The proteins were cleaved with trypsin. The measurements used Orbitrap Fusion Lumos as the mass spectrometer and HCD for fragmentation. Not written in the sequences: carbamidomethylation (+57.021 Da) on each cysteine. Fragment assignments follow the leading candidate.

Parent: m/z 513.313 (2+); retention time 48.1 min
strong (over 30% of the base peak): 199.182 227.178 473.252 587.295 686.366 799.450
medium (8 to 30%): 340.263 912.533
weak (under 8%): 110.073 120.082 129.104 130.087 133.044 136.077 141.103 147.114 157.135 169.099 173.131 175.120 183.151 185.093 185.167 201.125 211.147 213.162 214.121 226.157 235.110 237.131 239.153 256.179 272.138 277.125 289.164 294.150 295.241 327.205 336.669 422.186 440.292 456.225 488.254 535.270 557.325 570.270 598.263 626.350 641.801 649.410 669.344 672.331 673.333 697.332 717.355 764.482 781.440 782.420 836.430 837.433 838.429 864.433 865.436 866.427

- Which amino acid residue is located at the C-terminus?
  Arginine, written R.

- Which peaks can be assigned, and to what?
  175.120 -> y1 +R, 289.164 -> y2 +N, 473.252 -> y4 +PS, 237.131 -> y4^2+, 587.295 -> y5 +N, 294.150 -> y5^2+, 686.366 -> y6 +V, 799.450 -> y7 +L, 912.533 -> y8 +I, 227.178 -> b2 +II, 340.263 -> b3 +L, 272.138 -> y2-NH3, 456.225 -> y4-NH3, 570.270 -> y5-NH3, 669.344 -> y6-NH3, 781.440 -> y7-H2O, 782.420 -> y7-NH3, 199.182 -> a2, 185.093 -> internal PS, 185.167 -> internal LV-CO, 213.162 -> internal LV, 214.121 -> internal VN, 327.205 -> internal LVN, 440.292 -> internal ILVN

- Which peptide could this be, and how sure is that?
  IILVNPSNR
Confidence in the match: high, 99%
Probable second peptide in the scan: VRPGFCFHLCSR [z=3] - 256.179 -> b2, 422.186 -> y3, 535.270 -> y4, 557.325 -> b5, 672.331 -> y5, 717.355 -> b6